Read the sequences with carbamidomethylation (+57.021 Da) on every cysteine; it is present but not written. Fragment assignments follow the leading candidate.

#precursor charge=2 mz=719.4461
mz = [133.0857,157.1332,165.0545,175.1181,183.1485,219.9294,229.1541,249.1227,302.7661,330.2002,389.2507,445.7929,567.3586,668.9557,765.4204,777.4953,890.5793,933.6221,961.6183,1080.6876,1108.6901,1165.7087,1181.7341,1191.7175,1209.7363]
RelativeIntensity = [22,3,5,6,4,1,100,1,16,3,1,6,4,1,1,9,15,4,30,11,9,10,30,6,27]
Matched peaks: y2 (229.1541), y3 (330.2002), b5 (567.3586), b7 (777.4953), b7^2+ (389.2507), b8 (890.5793), b8^2+ (445.7929), b9 (961.6183), b10 (1108.6901), b11 (1209.7363), b11-H2O (1191.7175), a9 (933.6221), a10 (1080.6876), a11 (1181.7341), int(FT) (249.1227)
Matches:
1) LRSPLPLLAFTPL (prob. 99%)
Modified residues: none; Molecular formula: C70H116N16O16; Monoisotopic mass: 1436.8755 Da; Termini: one end was not made by the enzyme

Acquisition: Ancient dental calculus from individuals at archaeological sites in the Eastern Eurasian steppe was analysed by shotgun proteomics to detect dietary milk proteins. The aim was to date the onset of ruminant and horse dairying across about 5000 years. Sample details: organism: Homo sapiens (ancient); material: dental calculus; extract: demineralized, SP3 protein extraction. The digestion used trypsin. Spectrometer: Q Exactive.